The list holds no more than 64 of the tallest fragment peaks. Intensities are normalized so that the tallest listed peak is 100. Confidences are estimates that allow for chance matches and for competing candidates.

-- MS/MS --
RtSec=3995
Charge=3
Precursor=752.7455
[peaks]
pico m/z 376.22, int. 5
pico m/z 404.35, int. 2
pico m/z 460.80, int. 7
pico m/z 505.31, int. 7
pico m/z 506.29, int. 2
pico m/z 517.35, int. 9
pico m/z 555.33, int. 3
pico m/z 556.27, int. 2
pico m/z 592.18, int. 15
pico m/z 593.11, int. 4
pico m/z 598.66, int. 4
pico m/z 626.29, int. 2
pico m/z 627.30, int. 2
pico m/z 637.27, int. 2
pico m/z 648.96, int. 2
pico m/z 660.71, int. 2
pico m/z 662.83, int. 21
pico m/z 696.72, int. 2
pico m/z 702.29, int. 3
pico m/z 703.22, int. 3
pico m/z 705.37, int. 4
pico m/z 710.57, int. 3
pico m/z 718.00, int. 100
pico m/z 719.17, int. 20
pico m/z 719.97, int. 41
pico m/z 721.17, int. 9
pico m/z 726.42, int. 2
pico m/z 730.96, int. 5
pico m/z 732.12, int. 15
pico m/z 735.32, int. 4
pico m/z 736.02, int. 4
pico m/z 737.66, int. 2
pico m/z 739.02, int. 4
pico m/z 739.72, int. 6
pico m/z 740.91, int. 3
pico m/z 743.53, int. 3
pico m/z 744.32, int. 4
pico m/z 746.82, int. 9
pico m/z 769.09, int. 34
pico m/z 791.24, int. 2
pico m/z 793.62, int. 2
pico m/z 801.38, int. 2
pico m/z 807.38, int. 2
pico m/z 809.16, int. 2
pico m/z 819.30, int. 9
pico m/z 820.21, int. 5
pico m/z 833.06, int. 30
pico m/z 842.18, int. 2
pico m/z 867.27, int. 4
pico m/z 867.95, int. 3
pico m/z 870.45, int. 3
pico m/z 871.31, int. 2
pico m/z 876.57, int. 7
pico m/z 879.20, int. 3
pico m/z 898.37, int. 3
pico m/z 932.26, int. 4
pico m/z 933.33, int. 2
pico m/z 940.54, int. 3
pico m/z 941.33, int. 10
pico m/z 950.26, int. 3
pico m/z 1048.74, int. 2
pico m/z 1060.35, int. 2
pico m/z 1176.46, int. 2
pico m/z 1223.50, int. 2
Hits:
* [TMT6plex]-DHMGHLLYQLVQSEK[TMT6plex]: 0.99
Mods: a TMT 6/10/11-plex tag on the N-terminus and a TMT 6/10/11-plex tag on K15 | Elemental formula: C95[13C]8H164N24[15N]2O28S | Calculated mass: 2255.2138 Da | Share of listed intensity explained: 37% | From protein: Eukaryotic translation initiation factor 4 gamma 3 (Eif4g3, Q80XI3) | Protein's organism: Mus musculus | Observed mass: 2255.215 Da | Stretches of unproven order: D1-H5
Peak labels:
769.09,b11^2
833.06,b12^2
662.83,b9^2
592.18,y3
941.33,b14^2
746.82,precursor-H2O^3
819.30,y5
517.35,b7^2
505.31,y2
876.57,b13^2
820.21,y5 M+1
376.22,y1
598.66,b8^2
593.11,y3 M+1
702.29,y4-H2O
807.38,b5
1223.50,y8
506.29,y2 M+1

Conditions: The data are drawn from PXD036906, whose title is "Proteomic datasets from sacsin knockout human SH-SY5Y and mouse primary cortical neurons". The sample analysed here came from Mus musculus. Cleavage enzyme: trypsin. Fragmentation = CID. Low-resolution MS/MS; allow 0.5 m/z on fragment masses.